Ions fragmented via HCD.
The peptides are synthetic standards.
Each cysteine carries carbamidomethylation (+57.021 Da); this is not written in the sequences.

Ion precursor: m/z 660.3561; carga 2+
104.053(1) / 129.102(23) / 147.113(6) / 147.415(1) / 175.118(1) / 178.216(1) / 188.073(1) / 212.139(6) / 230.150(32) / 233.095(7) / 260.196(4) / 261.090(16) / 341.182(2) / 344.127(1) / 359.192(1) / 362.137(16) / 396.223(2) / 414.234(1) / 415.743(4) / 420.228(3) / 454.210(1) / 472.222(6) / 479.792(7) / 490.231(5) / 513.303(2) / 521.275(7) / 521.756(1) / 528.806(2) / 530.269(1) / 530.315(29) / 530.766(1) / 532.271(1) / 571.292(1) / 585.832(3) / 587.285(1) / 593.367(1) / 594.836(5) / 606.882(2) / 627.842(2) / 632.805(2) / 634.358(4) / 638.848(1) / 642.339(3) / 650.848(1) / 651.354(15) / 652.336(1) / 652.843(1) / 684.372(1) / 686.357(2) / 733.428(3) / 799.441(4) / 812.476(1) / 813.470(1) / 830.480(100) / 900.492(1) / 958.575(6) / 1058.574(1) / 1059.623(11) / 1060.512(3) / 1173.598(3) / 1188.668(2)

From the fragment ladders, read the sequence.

Precursor m/z = 660.3561, charge = 2+, neutral mass = 1318.698 Da.

Stepping through the y ions from the C-terminus, beginning from water plus a proton (19.018):
y1 147.113: +128.095 = K
y2 260.196: +113.083 = L/I
y3 420.228: +160.032 = C(+57.02)
y4 521.275: +101.047 = T
y5 634.358: +113.083 = L/I
y6 733.428: +99.070 = V
y7 830.480: +97.052 = P
y8 958.575: +128.095 = K
y9 1059.623: +101.048 = T
y10 1188.668: +129.045 = E
Delta mass, final y ion to intact peptide (MH+): 131.04 = M

b-ion ladder, read starting at the N-terminus, from a single proton (1.007):
b2 261.090: +260.083 = a gap, perhaps E + M
b3 362.137: +101.047 = T
b4 490.231: +128.094 = K
b5 587.285: +97.054 = P
b6 686.357: +99.072 = V
b7 799.441: +113.084 = L/I
b8 900.492: +101.051 = T
b9 1060.512: +160.020 = C(+57.02)
b10 1173.598: +113.086 = L/I
From the final b ion to the full peptide (MH+, water subtracted): 128.10 = K

The spectrum matches METKPVITCLK, whose calculated mass is 1318.699 Da. Telling L from I takes more than these masses.

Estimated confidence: 99%
Identified fragments:
Imm-M	104.053
y1-18	129.102
y1	147.113
int TK-18	212.139
int TK	230.150
a2	233.095
y2	260.196
b2	261.090
int ETK-18	341.182
b3-18	344.127
int ETK	359.192
b3	362.137
y7^2	415.743
y3	420.228
b4-18	472.222
y8^2	479.792
b4	490.231
y4	521.275
b9-18^2	521.756
y9^2	530.315
b9^2	530.766
int PVITC	571.292
y10-18^2	585.832
b5	587.285
y10^2	594.836
y5	634.358
precursor-18^2	651.354
int PVITCL	684.372
b6	686.357
y6	733.428
b7	799.441
y7-18	812.476
y7	830.480
b8	900.492
y8	958.575
y9	1059.623
b9	1060.512
b10	1173.598
y10	1188.668